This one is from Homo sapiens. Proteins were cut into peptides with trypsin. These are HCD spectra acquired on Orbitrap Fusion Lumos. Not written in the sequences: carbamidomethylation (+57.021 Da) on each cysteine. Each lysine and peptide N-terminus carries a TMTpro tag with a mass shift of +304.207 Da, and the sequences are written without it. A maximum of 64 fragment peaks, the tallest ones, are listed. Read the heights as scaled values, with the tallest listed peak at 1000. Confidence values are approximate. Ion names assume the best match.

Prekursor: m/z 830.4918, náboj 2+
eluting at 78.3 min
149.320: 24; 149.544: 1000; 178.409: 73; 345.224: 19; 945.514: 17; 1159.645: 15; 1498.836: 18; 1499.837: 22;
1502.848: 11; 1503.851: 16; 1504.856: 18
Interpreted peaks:
345.224	y3 +VAR
945.514	y9
1159.645	y11 +TI
Peptide call: PVTIFGPIADVAR [90%]
Chemical formula: C71[13C]7H127N17[15N]2O20
Precursor mass error: +0.6 ppm
Intensity explained: 4%
Bond coverage: 3 of 12
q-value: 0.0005
Protein: Tight junction protein 1 (TJP1, Q07157)
Protein positions: 646-658
Precursor neutral mass: 1658.969 Da
Residues whose order the peaks leave open: P1-V2, T3-I4, F5-D10, V11-R13